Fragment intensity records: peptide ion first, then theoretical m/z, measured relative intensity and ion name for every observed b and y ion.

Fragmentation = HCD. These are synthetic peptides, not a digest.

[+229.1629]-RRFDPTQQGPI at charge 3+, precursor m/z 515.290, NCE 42
229.155  42 = y2
271.690  4 = b2++
286.176  4 = y3
345.224  2 = b3++
386.271  2 = b1
402.738  100 = b4++
451.264  1 = b5++
501.788  7 = b6++
542.372  2 = b2
565.817  20 = b7++
629.846  8 = b8++
658.357  9 = b9++
804.468  7 = b4

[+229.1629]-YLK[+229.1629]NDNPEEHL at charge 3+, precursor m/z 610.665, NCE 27
269.161  43 = y2
398.203  14 = y3
546.826  43 = b5++
603.848  43 = b6++
624.299  7 = y5
716.895  43 = b8++
738.342  7 = y6
781.417  100 = b9++

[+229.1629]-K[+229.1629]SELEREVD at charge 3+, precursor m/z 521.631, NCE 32
134.045  23 = y1
233.113  16 = y2
294.218  35 = b1++
337.734  14 = b2++
402.255  60 = b3++
458.797  47 = b4++
518.257  33 = y4
523.318  100 = b5++
601.369  7 = b6++
647.299  7 = y5
665.890  5 = b7++
760.384  23 = y6
889.426  5 = y7
976.458  16 = y8

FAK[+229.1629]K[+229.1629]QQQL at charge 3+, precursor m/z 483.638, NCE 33
132.102  8 = y1
219.113  16 = b2
260.160  9 = y2
288.689  15 = b3++
467.318  94 = b4++
531.347  100 = b5++
576.371  16 = b3
595.377  80 = b6++
615.900  18 = y6++
651.419  12 = y7++
659.406  20 = b7++
873.536  3 = y5

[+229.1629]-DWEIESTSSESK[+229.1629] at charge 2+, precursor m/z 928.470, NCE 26
345.197  100 = b1
376.276  25 = y1
463.308  75 = y2
531.276  50 = b2
660.319  100 = b3
679.382  25 = y4
766.414  50 = y5
773.403  75 = b4
867.462  50 = y6
902.446  100 = b5
954.494  100 = y7
989.478  25 = b6
1083.537  75 = y8
1196.621  75 = y9
1325.663  25 = y10
1393.632  25 = b10
1511.743  50 = y11

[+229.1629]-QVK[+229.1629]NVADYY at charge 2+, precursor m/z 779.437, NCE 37
182.081  1 = y1
345.145  3 = y2
358.229  24 = b1
457.297  13 = b2
464.803  29 = b4++
514.337  21 = b5++
549.855  14 = b6++
607.369  100 = b7++
688.901  9 = b8++
814.555  2 = b3
928.598  7 = b4
1027.666  2 = b5
1098.703  2 = b6
1101.578  5 = y7
1200.646  4 = y8
1213.730  5 = b7

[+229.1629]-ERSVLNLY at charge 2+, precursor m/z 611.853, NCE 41
182.081  21 = y1
295.165  9 = y2
351.211  18 = b4++
359.213  11 = b1
407.753  28 = b5++
464.774  100 = b6++
515.314  8 = b2
521.316  8 = b7++
602.346  8 = b3
701.414  19 = b4
814.498  23 = b5
864.494  9 = y7
928.541  69 = b6

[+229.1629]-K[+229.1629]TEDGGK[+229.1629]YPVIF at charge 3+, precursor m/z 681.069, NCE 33
166.086  11 = y1
279.170  18 = y2
294.218  5 = b1++
344.742  3 = b2++
409.263  18 = b3++
466.776  100 = b4++
475.292  11 = y4
495.287  3 = b5++
523.798  3 = b6++
555.331  47 = y8++
587.428  3 = b1
638.355  3 = y5
702.427  18 = b7++
783.958  24 = b8++
832.485  5 = b9++
882.019  18 = b10++
932.545  5 = b4
938.561  3 = b11++
1109.656  11 = y8